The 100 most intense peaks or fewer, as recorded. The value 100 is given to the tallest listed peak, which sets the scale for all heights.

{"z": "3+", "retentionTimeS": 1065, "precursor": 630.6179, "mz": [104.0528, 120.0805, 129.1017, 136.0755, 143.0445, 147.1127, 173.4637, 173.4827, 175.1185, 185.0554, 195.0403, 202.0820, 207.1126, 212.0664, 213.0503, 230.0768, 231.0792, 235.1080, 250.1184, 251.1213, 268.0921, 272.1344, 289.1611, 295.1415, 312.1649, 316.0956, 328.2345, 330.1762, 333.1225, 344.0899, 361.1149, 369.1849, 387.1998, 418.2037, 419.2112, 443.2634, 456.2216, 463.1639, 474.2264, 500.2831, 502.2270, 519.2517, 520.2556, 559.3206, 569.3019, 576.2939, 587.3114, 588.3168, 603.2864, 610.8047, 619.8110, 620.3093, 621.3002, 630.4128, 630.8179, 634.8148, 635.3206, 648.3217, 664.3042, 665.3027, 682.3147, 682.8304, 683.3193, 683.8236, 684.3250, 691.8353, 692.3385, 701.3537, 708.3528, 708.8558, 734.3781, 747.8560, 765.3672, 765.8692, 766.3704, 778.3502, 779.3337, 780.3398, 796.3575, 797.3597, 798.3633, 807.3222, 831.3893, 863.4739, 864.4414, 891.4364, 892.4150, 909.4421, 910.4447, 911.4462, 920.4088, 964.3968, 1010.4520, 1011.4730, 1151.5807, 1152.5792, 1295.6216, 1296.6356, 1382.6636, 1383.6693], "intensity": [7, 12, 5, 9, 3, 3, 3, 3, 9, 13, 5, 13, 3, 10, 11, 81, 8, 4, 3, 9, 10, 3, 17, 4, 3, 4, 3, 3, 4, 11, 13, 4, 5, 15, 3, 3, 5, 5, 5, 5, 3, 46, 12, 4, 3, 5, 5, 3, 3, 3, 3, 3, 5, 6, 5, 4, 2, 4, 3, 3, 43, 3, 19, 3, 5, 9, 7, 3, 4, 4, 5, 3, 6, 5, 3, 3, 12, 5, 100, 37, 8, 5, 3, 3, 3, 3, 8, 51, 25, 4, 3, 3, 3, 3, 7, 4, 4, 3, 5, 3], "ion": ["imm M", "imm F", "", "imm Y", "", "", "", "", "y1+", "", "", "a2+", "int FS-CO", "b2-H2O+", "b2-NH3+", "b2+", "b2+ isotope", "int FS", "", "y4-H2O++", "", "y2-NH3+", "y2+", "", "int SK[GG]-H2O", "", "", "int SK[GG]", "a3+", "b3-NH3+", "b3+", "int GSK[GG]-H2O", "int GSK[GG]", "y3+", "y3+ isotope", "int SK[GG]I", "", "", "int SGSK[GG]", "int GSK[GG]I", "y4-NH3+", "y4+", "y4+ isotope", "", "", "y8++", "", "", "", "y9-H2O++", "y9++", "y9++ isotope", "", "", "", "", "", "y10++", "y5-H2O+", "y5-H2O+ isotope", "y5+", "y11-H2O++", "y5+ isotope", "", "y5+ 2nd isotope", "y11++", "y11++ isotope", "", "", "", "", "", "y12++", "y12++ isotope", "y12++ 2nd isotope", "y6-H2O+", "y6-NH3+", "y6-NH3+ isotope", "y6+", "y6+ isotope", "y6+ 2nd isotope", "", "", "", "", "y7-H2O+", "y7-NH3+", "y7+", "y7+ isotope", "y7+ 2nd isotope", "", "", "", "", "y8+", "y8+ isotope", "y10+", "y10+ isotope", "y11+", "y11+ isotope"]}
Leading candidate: DNMFSGSK[GG]INYTENR
Confidence in the match: 0.99
Modified residues: a diglycine remnant of ubiquitin on K8 | Calculated monoisotopic mass: 1888.8374 Da | Explained intensity: 83% | Observed mass: 1888.832 Da | Stretches of unproven order: D1-N2

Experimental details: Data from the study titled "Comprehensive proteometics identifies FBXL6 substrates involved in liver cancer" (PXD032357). Taxon: Mus musculus. Tissue ground in liquid nitrogen, lysed in 8 M urea with protease inhibitors and sonicated; proteins digested and ubiquitinated peptides enriched for label-free quantitative ubiquitomics on an Orbitrap Fusion. Sample details: material: liver tissue; health: tumour-adjacent tissue. Protease for the digest: trypsin. Instrument and fragmentation method: Orbitrap Fusion, HCD.